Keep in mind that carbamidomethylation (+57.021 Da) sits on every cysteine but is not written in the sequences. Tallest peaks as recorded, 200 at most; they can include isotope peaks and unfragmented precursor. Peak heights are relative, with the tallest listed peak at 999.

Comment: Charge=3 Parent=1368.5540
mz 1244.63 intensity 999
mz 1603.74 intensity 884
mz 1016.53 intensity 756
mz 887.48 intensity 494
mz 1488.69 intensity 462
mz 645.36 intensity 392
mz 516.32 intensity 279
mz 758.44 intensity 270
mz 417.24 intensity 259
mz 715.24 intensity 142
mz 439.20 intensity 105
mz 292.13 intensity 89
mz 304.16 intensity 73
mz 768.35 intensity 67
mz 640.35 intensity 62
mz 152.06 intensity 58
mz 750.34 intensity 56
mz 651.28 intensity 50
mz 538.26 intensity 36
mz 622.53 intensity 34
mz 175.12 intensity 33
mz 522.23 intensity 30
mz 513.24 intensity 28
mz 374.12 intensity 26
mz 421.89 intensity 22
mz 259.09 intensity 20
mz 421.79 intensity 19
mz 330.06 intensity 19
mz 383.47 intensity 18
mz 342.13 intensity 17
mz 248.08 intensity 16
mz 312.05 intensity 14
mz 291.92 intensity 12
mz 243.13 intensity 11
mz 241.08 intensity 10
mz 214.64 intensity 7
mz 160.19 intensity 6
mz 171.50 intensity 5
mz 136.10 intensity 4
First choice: YQFVTEPEDEEDEEDEEEEEDDEDLEELEVLER
Confidence: fairly confident, 90%
Close rivals: none found
Elemental formula: C170H247N37O81 | Calculated mass: 4102.6346 Da | Mass error: +1.4 ppm | Explained intensity: 93% | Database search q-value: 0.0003 | Stretches of unproven order: Y1-Q2, V4-E6, P7-E20, D22-E23, D24-L25
Identified fragments: y1 (175.12), int. EE-H2O (241.08), int. LE (243.13), int. EE (259.09), b2 (292.13), y2 (304.16), int. PED (342.13), int. EDE (374.12), y3 (417.24), b3 (439.20), y4 (516.32), y5 (645.36), int. PEDEED (715.24), b6-H2O (750.34), y6 (758.44), b6 (768.35), y7 (887.48), y8 (1016.53), y10 (1244.63), y12 (1488.69), y13 (1603.74)

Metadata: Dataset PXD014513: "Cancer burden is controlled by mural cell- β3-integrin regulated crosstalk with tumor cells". The biological source of the sample is Mus musculus. Lysis in 8 M urea, dilution to 2 M with HEPES, trypsin digestion, Oasis-HLB desalting, TiO2 phosphopeptide enrichment; LC-MS/MS on Q Exactive Plus. Recorded for this sample: extract: TiO2 phosphopeptide enrichment. Digestion protease: trypsin. The peptides were measured on Q Exactive Plus.